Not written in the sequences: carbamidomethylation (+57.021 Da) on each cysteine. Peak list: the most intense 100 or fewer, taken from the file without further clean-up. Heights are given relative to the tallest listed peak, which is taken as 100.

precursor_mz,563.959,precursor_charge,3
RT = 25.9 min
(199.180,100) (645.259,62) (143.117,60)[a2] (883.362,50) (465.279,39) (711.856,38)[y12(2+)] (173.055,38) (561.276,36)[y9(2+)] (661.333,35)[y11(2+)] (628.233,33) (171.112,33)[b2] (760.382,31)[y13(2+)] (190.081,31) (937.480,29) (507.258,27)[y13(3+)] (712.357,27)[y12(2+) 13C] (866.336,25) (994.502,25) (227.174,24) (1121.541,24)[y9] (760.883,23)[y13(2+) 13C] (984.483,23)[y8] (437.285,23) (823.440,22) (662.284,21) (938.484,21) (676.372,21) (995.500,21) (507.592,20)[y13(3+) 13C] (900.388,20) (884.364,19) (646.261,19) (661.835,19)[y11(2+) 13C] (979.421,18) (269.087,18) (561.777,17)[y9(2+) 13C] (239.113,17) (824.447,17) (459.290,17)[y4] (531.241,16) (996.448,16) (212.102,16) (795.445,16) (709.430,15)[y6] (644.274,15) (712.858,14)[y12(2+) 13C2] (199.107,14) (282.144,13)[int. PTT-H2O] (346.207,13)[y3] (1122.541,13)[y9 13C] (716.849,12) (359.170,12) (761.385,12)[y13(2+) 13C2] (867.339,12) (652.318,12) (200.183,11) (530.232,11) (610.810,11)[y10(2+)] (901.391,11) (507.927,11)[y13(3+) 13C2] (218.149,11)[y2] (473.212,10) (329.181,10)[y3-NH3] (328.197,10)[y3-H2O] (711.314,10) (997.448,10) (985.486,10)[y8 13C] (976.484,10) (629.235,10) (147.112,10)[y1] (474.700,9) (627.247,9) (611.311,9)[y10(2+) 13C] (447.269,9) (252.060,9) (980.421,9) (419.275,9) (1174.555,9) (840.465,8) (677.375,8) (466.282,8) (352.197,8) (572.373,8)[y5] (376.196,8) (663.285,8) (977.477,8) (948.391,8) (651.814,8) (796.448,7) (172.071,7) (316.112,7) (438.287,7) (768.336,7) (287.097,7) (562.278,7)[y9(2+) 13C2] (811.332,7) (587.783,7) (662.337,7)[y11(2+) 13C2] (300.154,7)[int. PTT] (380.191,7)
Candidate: AVPTTVHCDHLIQAK
Match confidence: near certain
Modified residues: only the fixed ones
Calculated monoisotopic mass: 1688.8668 Da
Source protein: Aconitate hydratase A (Fjoh_1952, A5FII8)
Species: Flavobacterium johnsoniae
Measured neutral mass: 1688.855 Da
Residues the ladder does not order: A1-V2, C8-D9

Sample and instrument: The sample was taken from Flavobacterium johnsoniae UW101. The sample: strain: UW101; material: soluble fraction; extract: SDS-PAGE gel bands, trypsin digest. Proteins were digested with trypsin. For these measurements the instrument was Orbitrap Fusion Lumos.